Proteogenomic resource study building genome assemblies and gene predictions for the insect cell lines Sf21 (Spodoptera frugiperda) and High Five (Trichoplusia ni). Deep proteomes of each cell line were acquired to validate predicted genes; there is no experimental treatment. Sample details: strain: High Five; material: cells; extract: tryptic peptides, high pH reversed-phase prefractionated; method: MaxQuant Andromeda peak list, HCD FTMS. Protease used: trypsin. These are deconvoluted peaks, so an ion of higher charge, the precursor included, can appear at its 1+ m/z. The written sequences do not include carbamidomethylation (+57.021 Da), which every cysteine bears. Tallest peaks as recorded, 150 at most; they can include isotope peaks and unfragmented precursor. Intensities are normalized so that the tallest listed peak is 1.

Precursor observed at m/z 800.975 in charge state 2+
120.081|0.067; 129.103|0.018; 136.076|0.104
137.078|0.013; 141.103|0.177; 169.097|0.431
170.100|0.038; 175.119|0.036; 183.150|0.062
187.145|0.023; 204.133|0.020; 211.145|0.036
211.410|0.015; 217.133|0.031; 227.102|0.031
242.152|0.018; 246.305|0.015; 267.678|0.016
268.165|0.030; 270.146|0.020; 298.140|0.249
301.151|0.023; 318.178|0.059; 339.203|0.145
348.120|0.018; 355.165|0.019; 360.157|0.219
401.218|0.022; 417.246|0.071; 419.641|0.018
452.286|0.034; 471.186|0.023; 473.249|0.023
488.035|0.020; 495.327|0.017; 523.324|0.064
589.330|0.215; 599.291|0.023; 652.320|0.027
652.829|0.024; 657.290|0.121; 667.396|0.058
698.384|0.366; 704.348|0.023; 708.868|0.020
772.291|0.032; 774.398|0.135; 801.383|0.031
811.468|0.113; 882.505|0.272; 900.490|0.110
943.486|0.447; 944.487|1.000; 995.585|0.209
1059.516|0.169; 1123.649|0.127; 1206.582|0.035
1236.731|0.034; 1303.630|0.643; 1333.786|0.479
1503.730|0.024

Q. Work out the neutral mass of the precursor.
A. The expression (m/z − 1.00728) × 2 evaluates to 1599.935 Da.

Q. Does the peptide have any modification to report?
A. Nope.

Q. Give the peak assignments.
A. 141.103 = a_2, 169.097 = b_2, 170.100 = b_2 13C, 175.119 = y_1, 268.165 = b_3, 339.203 = int PLQ, 401.218 = y_3, 452.286 = int PLQI, 523.324 = int PLQIA, 589.330 = b_6-17, 667.396 = y_12^2, 698.384 = y_6, 811.468 = y_7, 882.505 = y_8, 995.585 = y_9, 1123.649 = y_10, 1236.731 = y_11, 1333.786 = y_12

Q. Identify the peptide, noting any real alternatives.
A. APVPLQIALPSLPER
Est. probability: 99%

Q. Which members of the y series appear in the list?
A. y1, y3, y6, y7, y8, y9, y10, y11 and y12.